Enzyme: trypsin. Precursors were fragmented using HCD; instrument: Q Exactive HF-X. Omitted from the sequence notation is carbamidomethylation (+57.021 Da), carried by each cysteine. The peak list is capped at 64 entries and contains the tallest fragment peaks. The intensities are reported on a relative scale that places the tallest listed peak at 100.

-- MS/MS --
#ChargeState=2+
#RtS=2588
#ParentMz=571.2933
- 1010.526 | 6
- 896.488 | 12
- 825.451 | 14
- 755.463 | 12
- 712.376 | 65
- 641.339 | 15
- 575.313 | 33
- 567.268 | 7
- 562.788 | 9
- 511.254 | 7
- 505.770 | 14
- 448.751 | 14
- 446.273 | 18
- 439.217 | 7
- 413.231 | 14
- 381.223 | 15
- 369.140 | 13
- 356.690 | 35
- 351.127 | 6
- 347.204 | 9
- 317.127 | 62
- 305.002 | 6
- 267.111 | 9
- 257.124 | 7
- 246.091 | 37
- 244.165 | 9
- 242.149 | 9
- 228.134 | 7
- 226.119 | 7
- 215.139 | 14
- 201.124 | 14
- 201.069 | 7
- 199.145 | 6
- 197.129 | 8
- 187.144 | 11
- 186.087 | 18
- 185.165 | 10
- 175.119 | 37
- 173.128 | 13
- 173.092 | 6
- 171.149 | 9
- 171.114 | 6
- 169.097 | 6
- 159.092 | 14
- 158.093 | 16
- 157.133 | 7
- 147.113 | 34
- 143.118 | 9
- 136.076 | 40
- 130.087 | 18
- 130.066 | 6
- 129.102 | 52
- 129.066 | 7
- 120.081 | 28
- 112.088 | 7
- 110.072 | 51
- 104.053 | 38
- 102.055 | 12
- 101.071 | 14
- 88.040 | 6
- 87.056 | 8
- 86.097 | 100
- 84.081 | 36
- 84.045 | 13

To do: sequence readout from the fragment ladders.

The precursor ion at m/z 571.2933 carries charge 2+, so its neutral mass is 1140.572 Da.

y ladder from the C-terminus, baseline water + proton = 19.018:
y1 175.119: +156.101 = R
y3 347.204: +172.085 = maybe A + T; order not shown
y4 446.273: +99.069 = V
y5 575.313: +129.040 = E
y6 712.376: +137.063 = H
y7 825.451: +113.075 = L/I
y8 896.488: +71.037 = A
y9 1010.526: +114.038 = N
Last y -> MH+ (whole peptide): 131.05 = M

b ions in order from the N-terminus, measured from a proton (1.007):
b2 246.091: +245.084 = maybe M + N; order not shown
b3 317.127: +71.036 = A
b5 567.268: +250.141 = maybe H + L/I; order not shown

Putting the steps together: MNALHEV[172.085]R. This is not a full sequence. L = Leu or Ile.

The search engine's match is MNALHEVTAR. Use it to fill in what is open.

TA accounts for the 172.085 gap (calc. 172.085).
Peptide mass: 1140.571 Da (calculated).

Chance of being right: 99%
Assigned peaks:
  175.119 y1+
  347.204 y3+
  446.273 y4+
  575.313 y5+
  712.376 y6+
  356.690 y6++
  825.451 y7+
  413.231 y7++
  896.488 y8+
  448.751 y8++
  1010.526 y9+
  505.770 y9++
  246.091 b2+
  317.127 b3+
  567.268 b5+
  158.093 y1-NH3+
  173.092 int(TA)
  173.128 int(VT-CO)
  186.087 int(NA)
  201.124 int(VT)
  84.045 Imm-E-H2O
  86.097 Imm-L/I
  87.056 Imm-N
  102.055 Imm-E
  104.053 Imm-M
  110.072 Imm-H
  112.088 Imm-R-NH3